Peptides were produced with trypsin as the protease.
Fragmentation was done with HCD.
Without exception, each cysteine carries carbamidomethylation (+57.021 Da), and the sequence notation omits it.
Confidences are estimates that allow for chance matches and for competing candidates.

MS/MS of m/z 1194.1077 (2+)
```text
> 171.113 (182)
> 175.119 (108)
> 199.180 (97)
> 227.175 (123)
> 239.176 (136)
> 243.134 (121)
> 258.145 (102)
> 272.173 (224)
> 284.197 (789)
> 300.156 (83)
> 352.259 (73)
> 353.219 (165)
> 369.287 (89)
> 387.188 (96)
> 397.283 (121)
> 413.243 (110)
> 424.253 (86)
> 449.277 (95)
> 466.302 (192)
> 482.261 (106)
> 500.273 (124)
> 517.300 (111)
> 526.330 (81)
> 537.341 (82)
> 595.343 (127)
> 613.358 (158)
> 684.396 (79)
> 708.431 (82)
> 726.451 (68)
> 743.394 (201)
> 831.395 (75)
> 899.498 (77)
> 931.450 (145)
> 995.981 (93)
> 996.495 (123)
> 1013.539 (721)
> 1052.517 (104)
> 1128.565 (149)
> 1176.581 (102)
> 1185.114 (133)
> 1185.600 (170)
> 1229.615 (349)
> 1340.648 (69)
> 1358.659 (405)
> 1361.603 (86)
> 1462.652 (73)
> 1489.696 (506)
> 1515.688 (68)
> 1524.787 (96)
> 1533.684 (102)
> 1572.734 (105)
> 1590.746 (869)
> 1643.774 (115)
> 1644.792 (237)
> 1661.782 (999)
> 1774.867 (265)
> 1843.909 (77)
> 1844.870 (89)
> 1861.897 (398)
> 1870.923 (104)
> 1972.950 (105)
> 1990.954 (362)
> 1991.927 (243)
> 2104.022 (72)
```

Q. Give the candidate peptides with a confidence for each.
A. GLLIESLATMETDNRPELQEK
How sure: firm

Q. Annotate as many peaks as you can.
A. 171.11 = b2 | 199.18 = internal LL-CO | 227.18 = internal LL | 243.13 = internal IE | 258.15 = y2-H2O | 284.20 = b3 | 369.29 = a4 | 387.19 = y3-NH3 | 397.28 = b4 | 500.27 = y4-NH3 | 517.30 = y4 | 595.34 = b6-H2O | 613.36 = b6 | 708.43 = b7-H2O | 743.39 = y6 | 831.40 = y14^2+ | 899.50 = y7 | 931.45 = y16^2+ | 995.98 = y17^2+ | 1013.54 = y8 | 1052.52 = y18^2+ | 1128.57 = y9 | 1185.11 = parent-H2O^2+ | 1185.60 = parent-NH3^2+ | 1229.62 = y10 | 1340.65 = y11-H2O | 1358.66 = y11 | 1489.70 = y12 | 1572.73 = y13-H2O | 1590.75 = y13 | 1643.77 = y14-H2O | 1661.78 = y14 | 1774.87 = y15 | 1844.87 = y16-NH3 | 1861.90 = y16 | 1870.92 = b17 | 1990.95 = y17 | 2104.02 = y18

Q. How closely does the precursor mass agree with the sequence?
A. By calculation the m/z is 1194.1098, which means an error of -1.7 ppm.